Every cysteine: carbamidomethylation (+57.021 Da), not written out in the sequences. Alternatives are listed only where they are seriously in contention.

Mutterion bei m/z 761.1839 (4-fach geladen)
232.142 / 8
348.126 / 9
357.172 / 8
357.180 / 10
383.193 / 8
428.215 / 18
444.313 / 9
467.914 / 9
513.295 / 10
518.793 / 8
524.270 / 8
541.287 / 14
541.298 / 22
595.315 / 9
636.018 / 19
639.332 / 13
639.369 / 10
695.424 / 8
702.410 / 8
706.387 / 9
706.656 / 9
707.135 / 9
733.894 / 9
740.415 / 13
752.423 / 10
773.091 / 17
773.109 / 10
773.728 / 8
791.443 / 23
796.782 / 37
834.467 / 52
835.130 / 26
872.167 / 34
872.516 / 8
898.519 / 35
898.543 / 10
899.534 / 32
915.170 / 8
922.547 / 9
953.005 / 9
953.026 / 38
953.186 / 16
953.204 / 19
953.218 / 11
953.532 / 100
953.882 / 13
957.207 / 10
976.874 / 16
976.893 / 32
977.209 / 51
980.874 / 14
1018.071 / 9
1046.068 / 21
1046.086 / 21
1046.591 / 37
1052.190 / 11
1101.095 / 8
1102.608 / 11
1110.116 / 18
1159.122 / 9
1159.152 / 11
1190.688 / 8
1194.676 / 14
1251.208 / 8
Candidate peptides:
- IANELLAVQGKPIDIGGYYKPVEELAIK	90%
PTMs: none
Molecular formula: C141H229N33O41
Monoisotopic mass: 3040.6849 Da
Error: +7.1 ppm
From protein: Isocitrate dehydrogenase (NADP(+)) (NEF87_000071, A0ABY6HMJ4)
Protein's organism: Candidatus Lokiarchaeum
Neutral mass: 3040.706 Da
Order taken from the database: V8-K11, P12-I15, G16-K20, P21-V22, L25-K28
Interpreted peaks: y23(3+) (834.47); y27(3+) isotope (977.21); y17(2+) (953.03); y22(3+) (796.78); y8 (898.52); y24(3+) (872.17); b5 (541.30); y26(3+) (953.20); b4 (428.22); y21(3+) (773.09); y27(3+) (976.87); y22(2+) (1194.68); int. PVEELA (639.33); y21(2+) (1159.15); y13(2+) (733.89); y4 (444.31); y25(3+) (915.17); b5-NH3 (524.27); y23(2+) (1251.21); y20-NH3(2+) (1101.10); y6 (702.41)

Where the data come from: The sample is from Candidatus Lokiarchaeum ossiferum. The study asks which proteins interact with the archaeal actin homologue (Lokiactin) in the Asgard archaeon Candidatus Lokiarchaeum ossiferum, as part of work on actin-dependent protrusion dynamics and crawling motility. Formaldehyde-crosslinked enrichment cultures were lysed, and Lokiactin complexes were immunoprecipitated with an anti-Lokiactin antibody, with IgG beads as the negative control, in replicate pull-downs. Digestion of the proteins employed trypsin. The experiment used timsTOF HT as its mass spectrometer.